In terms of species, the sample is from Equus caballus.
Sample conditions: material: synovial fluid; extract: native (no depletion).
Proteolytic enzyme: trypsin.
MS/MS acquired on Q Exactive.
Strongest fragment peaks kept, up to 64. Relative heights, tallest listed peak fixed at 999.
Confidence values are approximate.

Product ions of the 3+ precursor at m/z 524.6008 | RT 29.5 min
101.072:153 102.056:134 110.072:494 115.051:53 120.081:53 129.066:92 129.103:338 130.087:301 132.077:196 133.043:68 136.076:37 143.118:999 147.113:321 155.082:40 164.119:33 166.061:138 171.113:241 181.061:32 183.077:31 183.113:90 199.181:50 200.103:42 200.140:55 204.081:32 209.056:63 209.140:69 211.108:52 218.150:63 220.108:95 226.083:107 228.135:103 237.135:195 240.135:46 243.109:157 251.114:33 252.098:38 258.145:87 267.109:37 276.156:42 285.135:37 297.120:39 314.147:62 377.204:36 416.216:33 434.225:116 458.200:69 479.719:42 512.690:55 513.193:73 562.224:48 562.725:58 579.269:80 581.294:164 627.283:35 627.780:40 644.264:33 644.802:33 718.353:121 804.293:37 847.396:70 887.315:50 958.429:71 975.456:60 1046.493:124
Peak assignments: 147.113 = y1 +K; 276.156 = y2 +E; 377.204 = y3 +T; 434.225 = y4 +G; 581.294 = y5 +F; 718.353 = y6 +H; 847.396 = y7 +E; 975.456 = y8 +Q; 1046.493 = y9 +A; 644.802 = y11(2+) +NQ; 171.113 = b2 +GL; 129.103 = y1-H2O; 130.087 = y1-NH3; 258.145 = y2-H2O; 416.216 = y4-H2O; 958.429 = y8-NH3; 479.719 = y8-NH3(2+); 579.269 = y10-NH3(2+); 143.118 = a2; 200.103 = QA internal; 200.140 = LN-CO internal; 228.135 = LN internal; 243.109 = NQ internal; 267.109 = EH internal; 285.135 = HF internal; 314.147 = NQA internal; 101.072 = imm(Q); 102.056 = imm(E); 110.072 = imm(H); 120.081 = imm(F)
Peptide call: GLLNQAQEHFGTEK, probability 0.99
Chemical formula: C68H106N20O23 | Theoretical neutral mass: 1570.7740 Da | Precursor error: +4.2 ppm | Matched intensity: 68% | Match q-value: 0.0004 | Cleavage: one end was not made by the enzyme